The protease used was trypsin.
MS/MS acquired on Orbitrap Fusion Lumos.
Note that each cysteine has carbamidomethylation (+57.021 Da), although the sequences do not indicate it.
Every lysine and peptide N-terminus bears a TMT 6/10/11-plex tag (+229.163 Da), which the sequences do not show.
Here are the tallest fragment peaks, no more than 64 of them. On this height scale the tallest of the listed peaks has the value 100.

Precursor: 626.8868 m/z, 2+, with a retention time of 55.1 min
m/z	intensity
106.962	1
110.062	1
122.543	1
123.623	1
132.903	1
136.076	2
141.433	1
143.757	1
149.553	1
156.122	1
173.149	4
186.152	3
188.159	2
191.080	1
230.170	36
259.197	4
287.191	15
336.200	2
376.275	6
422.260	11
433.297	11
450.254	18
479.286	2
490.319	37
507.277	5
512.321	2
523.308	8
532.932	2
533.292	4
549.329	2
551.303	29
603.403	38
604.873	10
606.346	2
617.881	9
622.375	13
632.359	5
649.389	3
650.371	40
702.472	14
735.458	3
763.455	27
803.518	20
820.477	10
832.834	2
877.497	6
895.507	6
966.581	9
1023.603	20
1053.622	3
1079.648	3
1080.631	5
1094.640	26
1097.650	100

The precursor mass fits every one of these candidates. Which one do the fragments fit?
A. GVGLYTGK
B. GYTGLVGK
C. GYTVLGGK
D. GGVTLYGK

Option: C; peptide: GYTVLGGK. b and y ions matched in the spectrum: 6 for A, 10 for B, 14 for C and 6 for D.

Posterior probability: 99%
Explained peaks:
- 136.08: imm. Y
- 230.17: whole tag
- 259.20: a1
- 287.19: b1
- 376.28: y1
- 422.26: a2
- 433.30: y2
- 450.25: b2
- 490.32: y3
- 523.31: a3
- 533.29: b3-18
- 551.30: b3
- 603.40: y4
- 617.88: prec-18^2
- 622.38: a4
- 632.36: b4-18
- 650.37: b4
- 702.47: y5
- 735.46: a5
- 763.46: b5
- 803.52: y6
- 820.48: b6
- 877.50: b7
- 966.58: y7